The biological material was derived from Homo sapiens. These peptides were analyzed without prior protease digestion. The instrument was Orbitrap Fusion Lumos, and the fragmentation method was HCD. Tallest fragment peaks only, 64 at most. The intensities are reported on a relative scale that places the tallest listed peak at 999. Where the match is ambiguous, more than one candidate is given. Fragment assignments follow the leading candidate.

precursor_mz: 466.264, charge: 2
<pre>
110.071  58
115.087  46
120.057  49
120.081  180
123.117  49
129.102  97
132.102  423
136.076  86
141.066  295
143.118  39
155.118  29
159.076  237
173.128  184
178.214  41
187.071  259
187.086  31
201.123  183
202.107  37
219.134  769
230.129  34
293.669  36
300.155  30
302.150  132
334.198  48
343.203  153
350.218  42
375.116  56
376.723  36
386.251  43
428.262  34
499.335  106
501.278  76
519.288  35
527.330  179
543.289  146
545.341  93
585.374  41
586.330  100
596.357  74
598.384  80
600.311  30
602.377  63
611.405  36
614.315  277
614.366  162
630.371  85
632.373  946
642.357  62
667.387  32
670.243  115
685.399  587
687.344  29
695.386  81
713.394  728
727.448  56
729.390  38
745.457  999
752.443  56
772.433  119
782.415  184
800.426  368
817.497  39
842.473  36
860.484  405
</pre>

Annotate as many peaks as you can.
132.102 y1; 219.134 y2; 545.341 y5; 632.373 y6; 745.457 y7; 860.484 y8; 187.071 b2; 300.155 b3; 543.289 b5; 713.394 b7; 800.426 b8; 201.123 y2-H2O; 527.330 y5-H2O; 614.366 y6-H2O; 727.448 y7-H2O; 842.473 y8-H2O; 695.386 b7-H2O; 782.415 b8-H2O; 159.076 a2; 685.399 a7; 772.433 a8; 428.262 int(LSRA)

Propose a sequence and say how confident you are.
ADLSRAVSL (confidence 99%)

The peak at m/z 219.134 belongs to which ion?
m/z 219.134 is y2: the last 2 residues (SL), charge 1+.

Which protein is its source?
Poly(A) RNA polymerase GLD2 (TENT2, Q6PIY7), residues 45 to 53.